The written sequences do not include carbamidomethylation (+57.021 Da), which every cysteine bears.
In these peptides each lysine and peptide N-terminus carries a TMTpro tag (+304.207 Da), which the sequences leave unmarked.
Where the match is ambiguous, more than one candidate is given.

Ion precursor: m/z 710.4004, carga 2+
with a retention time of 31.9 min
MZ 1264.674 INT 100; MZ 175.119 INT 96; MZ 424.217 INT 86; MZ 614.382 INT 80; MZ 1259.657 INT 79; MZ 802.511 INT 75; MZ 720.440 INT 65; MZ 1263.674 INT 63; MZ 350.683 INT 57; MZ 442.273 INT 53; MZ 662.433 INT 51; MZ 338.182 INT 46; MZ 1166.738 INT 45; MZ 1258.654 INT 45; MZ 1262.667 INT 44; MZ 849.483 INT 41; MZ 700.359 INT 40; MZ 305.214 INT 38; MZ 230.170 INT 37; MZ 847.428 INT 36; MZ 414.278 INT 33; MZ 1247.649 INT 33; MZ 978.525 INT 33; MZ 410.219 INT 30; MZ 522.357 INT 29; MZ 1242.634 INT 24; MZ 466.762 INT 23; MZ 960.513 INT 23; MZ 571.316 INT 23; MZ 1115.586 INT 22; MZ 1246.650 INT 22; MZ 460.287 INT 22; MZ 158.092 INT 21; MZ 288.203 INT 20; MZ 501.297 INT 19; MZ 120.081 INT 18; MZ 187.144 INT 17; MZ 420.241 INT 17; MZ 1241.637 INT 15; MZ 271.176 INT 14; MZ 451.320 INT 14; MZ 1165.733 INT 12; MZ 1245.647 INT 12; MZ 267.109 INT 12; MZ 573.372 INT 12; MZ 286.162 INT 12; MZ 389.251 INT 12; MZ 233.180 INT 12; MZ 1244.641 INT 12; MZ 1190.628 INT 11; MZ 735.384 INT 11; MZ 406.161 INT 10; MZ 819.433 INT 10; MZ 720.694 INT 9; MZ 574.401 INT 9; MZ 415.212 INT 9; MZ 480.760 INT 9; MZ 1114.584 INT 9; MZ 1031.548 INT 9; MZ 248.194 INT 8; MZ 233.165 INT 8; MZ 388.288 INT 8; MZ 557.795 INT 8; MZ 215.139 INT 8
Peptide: HEEFIATIR - 0.99
Chemical formula: C58[13C]7H103N15[15N]2O18 | Intensity explained: 40% | From protein: Zinc finger C2HC domain-containing protein 1A (Zc2hc1a, A0A8I6AU51)
Interpreted peaks:
175.119: y1
424.217: b4²⁺
720.440: y6
442.273: b1
849.483: y7
700.359: b3
305.214: intact tag
847.428: b4
414.278: a1
978.525: y8
960.513: b5
571.316: b2
460.287: y4
158.092: y1-NH3
288.203: y2
120.081: imm F
271.176: y2-NH3
573.372: y5
389.251: y3
406.161: int EEF
819.433: a4
415.212: b4-H2O²⁺
480.760: b5²⁺
1114.584: b7-H2O
1031.548: b6
557.795: b7-H2O²⁺

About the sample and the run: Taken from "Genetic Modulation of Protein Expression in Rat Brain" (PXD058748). Organism of origin: Rattus norvegicus. Conditions of this sample: material: whole brain. Enzyme: trypsin. These are HCD spectra acquired on Orbitrap Fusion.